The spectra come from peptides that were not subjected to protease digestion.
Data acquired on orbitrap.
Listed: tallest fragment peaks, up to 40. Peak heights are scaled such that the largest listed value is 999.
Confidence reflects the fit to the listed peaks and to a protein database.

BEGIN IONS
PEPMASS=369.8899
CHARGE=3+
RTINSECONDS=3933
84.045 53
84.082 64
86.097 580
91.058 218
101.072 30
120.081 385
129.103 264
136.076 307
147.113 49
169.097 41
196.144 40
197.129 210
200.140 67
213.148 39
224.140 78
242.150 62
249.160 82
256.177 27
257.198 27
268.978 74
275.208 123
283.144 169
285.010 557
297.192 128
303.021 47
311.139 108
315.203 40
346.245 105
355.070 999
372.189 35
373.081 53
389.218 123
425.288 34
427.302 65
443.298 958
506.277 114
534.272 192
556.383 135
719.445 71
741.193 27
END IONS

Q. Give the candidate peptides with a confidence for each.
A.
#1 QLFYLPAKK (confidence 0.99)

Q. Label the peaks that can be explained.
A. {"443.298": "y4", "86.097": "immonium L/I", "120.081": "immonium F", "136.076": "immonium Y", "129.103": "y1-H2O", "534.272": "b4-H2O", "283.144": "internal-FY-CO", "556.383": "y5", "297.192": "internal-PAK", "275.208": "y2", "389.218": "b3", "311.139": "internal-FY", "346.245": "y3", "224.140": "b2-H2O", "719.445": "y6", "200.140": "internal-AK", "84.082": "immonium K-NH3", "242.150": "b2", "84.045": "immonium Q-NH3", "147.113": "y1", "169.097": "internal-PA", "372.189": "b3-NH3", "425.288": "y4-H2O", "101.072": "a1", "257.198": "y2-H2O"}

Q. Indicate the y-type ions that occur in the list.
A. y1, y2, y3, y4, y5 and y6.

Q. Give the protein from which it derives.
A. Mortality factor 4-like protein 1 (MORF4L1, Q9UBU8), residues 219 to 227.